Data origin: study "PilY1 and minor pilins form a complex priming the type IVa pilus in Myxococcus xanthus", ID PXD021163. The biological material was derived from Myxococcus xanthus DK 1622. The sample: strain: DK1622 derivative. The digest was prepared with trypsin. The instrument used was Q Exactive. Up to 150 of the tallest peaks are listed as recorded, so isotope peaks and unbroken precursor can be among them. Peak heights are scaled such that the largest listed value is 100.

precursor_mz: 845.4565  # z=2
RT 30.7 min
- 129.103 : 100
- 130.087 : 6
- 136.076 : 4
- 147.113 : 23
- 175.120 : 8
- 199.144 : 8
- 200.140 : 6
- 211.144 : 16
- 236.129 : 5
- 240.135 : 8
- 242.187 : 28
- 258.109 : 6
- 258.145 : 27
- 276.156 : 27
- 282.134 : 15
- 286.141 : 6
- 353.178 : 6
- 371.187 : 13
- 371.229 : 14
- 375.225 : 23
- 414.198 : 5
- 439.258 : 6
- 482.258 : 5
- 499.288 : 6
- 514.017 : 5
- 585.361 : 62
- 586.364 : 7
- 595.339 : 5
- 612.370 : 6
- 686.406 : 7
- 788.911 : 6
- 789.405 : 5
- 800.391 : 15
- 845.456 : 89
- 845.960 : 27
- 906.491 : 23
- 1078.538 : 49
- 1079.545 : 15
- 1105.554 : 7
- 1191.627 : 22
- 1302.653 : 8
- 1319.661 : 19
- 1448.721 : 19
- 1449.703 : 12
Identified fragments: 147.11 y1+ +K, 276.16 y2+ +E, 375.23 y3+ +V, 585.36 y5+ +PL, 686.41 y6+ +T, 906.49 y8+ +GY, 1078.54 y10+ +GD, 1191.63 y11+ +L, 1448.72 y13+ +EQ, 788.91 y14++ +K, 242.19 b2+ +LK, 371.23 b3+ +E, 499.29 b4+ +Q, 612.37 b5+ +L, 1105.55 b10+, 129.10 y1-H2O+, 130.09 y1-NH3+, 258.15 y2-H2O+, 1302.65 y12-NH3+, 482.26 b4-NH3+, 595.34 b5-NH3+, 845.46 p++, 211.14 PL internal, 258.11 EQ internal, 286.14 LGD internal, 414.20 QLGD internal, 439.26 PLVE internal, 136.08 imm Y, 586.36 y5+ isotope, 845.96 p++ isotope, 1079.55 y10+ isotope
Match: LKEQLGDGYTPLVEK (almost certain)
PTMs: none | Elemental formula: C76H124N18O25 | Precursor error: -0.0 ppm | Explained intensity: 84% | Source protein: Polyribonucleotide nucleotidyltransferase (pnp, Q1DAM1) | Position in protein: 278-292 | Observed mass: 1688.898 Da